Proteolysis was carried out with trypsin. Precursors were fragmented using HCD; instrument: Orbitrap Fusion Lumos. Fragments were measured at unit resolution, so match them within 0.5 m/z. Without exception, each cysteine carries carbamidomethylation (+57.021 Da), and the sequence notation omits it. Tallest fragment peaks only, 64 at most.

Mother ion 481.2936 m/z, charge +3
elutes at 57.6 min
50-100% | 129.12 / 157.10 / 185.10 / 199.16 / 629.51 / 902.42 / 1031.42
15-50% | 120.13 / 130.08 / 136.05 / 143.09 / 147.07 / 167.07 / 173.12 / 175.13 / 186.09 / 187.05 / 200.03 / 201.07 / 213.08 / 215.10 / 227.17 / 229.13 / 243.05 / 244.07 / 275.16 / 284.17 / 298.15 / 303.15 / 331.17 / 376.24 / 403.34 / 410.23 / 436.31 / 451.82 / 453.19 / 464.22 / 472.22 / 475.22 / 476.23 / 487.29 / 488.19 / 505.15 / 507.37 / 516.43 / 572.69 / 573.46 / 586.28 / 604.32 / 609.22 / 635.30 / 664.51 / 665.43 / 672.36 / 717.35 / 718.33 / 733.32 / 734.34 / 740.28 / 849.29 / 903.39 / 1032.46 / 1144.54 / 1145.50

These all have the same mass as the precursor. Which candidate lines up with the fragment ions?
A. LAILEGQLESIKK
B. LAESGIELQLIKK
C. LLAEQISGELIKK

A; LAILEGQLESIKK. Matched b and y ions by option: 16 for A, 6 for B and 7 for C.

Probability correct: 0.99
Peak labels: 147.07 y1; 157.10 a2; 167.07 b2-H2O; 185.10 b2; 275.16 y2; 298.15 b3; 451.82 y8 2+; 475.22 y4; 516.43 y9 2+; 572.69 y10 2+; 604.32 y5; 629.51 y11 2+; 717.35 y6; 718.33 y6 iso1; 902.42 y8; 903.39 y8 iso1; 1031.42 y9; 1032.46 y9 iso1; 1144.54 y10; 1145.50 y10 iso1